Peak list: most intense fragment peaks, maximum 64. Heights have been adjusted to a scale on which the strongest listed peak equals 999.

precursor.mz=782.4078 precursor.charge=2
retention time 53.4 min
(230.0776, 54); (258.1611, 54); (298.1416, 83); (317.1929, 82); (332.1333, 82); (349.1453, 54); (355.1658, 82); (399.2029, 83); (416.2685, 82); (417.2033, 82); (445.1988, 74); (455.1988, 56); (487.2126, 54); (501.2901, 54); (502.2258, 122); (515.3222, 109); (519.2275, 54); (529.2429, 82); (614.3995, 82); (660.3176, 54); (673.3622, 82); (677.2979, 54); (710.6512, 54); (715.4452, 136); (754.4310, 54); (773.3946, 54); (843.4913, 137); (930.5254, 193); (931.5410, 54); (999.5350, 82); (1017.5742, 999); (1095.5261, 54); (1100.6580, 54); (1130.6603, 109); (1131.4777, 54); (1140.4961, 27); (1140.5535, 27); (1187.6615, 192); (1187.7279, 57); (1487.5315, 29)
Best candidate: GDGFGISSQTVVVAAR
Confidence in the match: very high
PTMs: none
Calculated monoisotopic mass: 1562.8053 Da
Precursor mass error: -2.7 ppm
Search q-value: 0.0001
Organism: Oncorhynchus mykiss
Ions assigned: 317.1929 = y3+ +AAR, 416.2685 = y4+ +V, 515.3222 = y5+ +V, 614.3995 = y6+ +V, 715.4452 = y7+ +T, 843.4913 = y8+ +Q, 930.5254 = y9+ +S, 1017.5742 = y10+ +S, 1130.6603 = y11+ +I, 1187.6615 = y12+ +G, 230.0776 = b3+ +GDG, 529.2429 = b6-H2O+, 773.3946 = precursor-H2O++

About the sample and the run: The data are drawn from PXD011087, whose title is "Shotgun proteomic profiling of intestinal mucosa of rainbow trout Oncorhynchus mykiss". The sample was sourced from Oncorhynchus mykiss. Experimental condition: material: posterior intestinal mucosa; treatment: Yersinia ruckeri biotype 1 (CSF007-82) bath exposure; time: 3 days post exposure; extract: FASP tryptic digest. Enzymatic digestion was performed using trypsin. Measurements were performed with TripleTOF 5600 as the instrument.